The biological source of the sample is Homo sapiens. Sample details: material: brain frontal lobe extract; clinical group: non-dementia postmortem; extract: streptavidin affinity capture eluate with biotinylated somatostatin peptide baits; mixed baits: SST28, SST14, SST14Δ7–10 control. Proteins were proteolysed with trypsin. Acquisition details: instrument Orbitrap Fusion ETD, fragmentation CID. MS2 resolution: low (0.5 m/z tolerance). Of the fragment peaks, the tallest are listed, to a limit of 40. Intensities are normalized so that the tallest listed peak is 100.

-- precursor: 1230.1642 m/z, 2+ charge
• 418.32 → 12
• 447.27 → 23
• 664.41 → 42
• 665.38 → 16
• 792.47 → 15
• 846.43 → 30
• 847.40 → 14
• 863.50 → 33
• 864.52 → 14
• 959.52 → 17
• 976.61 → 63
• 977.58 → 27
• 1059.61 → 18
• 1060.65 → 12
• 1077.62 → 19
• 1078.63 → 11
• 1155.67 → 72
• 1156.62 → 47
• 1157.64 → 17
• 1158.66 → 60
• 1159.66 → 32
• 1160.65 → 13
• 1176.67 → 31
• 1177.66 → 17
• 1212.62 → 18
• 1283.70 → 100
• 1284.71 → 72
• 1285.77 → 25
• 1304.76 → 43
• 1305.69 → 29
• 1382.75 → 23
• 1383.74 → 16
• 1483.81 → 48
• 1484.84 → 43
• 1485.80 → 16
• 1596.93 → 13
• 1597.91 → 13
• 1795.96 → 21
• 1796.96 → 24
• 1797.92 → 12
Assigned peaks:
418.32: b1
447.27: y5
664.41: b3
665.38: b3 M+1
792.47: b4
846.43: y9
847.40: y9 M+1
863.50: b5
864.52: b5 M+1
959.52: y10 or b6-NH3
976.61: b6
977.58: b6 M+1
1059.61: b7-H2O
1077.62: b7
1078.63: b7 M+1
1155.67: y12
1156.62: y12 M+1
1158.66: b8-H2O
1159.66: b8-H2O M+1
1176.67: b8
1177.66: b8 M+1
1283.70: y14
1284.71: y14 M+1
1304.76: b10
1305.69: b10 M+1
1382.75: y15
1383.74: y15 M+1
1483.81: y16
1484.84: y16 M+1
1596.93: y17
1597.91: y17 M+1
1795.96: y19
1796.96: y19 M+1
Peptide call: [+304.2054]-IMDQAITVGAPVIGLNDSGGAR - firm
Modified residues: an iTRAQ 8-plex tag on the N-terminus
Molecular formula: C98[13C]7H179N30[15N]O34S
Calculated monoisotopic mass: 2458.3157 Da
Mass error: -0.7 ppm
Share of listed intensity explained: 90%
Protein match: Propionyl-CoA carboxylase beta chain, mitochondrial (PCCB, P05166)
Residues: 144-165